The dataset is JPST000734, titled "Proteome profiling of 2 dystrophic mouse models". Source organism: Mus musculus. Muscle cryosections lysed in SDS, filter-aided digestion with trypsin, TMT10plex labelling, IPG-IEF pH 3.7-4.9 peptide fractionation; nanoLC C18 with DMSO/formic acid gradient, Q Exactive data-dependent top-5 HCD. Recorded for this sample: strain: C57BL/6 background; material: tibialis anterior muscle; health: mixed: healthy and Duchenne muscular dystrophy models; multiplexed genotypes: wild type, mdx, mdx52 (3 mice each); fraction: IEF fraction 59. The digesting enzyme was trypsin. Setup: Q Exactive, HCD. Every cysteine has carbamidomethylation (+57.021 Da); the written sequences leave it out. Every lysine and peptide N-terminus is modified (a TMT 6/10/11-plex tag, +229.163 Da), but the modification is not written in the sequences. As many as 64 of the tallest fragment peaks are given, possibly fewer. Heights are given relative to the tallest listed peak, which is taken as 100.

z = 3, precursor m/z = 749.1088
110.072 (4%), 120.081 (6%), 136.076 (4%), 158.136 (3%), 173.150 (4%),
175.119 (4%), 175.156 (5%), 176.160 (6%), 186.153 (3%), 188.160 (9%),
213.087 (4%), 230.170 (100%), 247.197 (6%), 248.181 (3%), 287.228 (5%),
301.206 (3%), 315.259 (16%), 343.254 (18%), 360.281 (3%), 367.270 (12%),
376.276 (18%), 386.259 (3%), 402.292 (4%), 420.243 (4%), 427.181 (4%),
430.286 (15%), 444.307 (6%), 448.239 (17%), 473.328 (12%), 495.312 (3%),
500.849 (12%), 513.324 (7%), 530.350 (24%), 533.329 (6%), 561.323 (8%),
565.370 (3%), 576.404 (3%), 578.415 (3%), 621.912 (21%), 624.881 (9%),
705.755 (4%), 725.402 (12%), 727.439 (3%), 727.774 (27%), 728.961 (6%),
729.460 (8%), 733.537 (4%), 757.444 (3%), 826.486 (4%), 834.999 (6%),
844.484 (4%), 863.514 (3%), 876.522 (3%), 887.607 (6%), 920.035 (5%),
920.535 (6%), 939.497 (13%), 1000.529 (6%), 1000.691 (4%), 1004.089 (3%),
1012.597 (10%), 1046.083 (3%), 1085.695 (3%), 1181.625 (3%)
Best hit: ISM[Oxidation]PDVDLELKGPK
Match confidence: high
PTMs: oxidation on M3
Monoisotopic mass: 2244.3008 Da
Bond coverage: 11 of 13
Species: Mus musculus
Order taken from the database: P4-D5, V6-D7
Labelled peaks:
376.276	y1
473.328	y2
530.350	y3
887.607	y4
444.307	y4^2
1000.691	y5
500.849	y5^2
565.370	y6^2
621.912	y7^2
728.961	y9^2
834.999	y11^2
343.254	b1
430.286	b2
513.324	y3-NH3
826.486	y11-NH3^2
725.402	b5-CH4SO
939.497	b7-CH4SO
1181.625	b9-CH4SO
315.259	a1
402.292	a2
727.774	precursor-CH4SO^3
427.181	int. PDVD
230.170	cleaved tag
729.460	y9^2 13C